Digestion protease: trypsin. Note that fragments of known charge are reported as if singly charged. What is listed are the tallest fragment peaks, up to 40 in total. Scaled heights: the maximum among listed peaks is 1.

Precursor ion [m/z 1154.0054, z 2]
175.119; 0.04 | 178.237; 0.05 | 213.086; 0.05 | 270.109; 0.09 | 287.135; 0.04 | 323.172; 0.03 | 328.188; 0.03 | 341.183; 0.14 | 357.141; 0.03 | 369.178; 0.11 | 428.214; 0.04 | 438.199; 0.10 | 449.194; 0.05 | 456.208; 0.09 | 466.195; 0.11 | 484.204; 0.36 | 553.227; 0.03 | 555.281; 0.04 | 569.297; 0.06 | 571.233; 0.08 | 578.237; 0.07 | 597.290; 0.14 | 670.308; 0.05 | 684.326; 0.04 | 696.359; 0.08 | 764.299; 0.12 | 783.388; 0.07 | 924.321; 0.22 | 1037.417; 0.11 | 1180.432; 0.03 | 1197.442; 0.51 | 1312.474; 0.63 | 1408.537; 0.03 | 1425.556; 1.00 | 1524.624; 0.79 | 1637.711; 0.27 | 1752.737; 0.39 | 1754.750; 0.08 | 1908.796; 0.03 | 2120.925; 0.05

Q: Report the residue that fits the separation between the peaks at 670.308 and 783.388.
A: A difference of 113.080 is observed; it matches leucine or isoleucine (L/I), residue mass 113.084.

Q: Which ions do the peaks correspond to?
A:
175.119  y1
213.086  int(PD)
270.109  int(PDG)
328.188  int(VDI)
357.141  int(SPDG)
369.178  int(PDGV)
428.214  a5
438.199  b5-H2O
449.194  y3
456.208  b5
484.204  int(PDGVD)
555.281  b6
578.237  y4
597.290  int(PDGVDI)
670.308  b7
764.299  y6
783.388  b8
924.321  y7
1037.417  y8
1180.432  y9-NH3
1197.442  y9
1312.474  y10
1408.537  y11-NH3
1425.556  y11
1524.624  y12
1637.711  y13
1752.737  y14
2120.925  y18

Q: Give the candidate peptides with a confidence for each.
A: VSPDGVDIVLDC(+57.02)LC(+57.02)GEEC(+57.02)NR [98%]

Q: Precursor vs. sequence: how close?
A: The calculated m/z equals 1154.0061; accordingly, the error equals -0.6 ppm.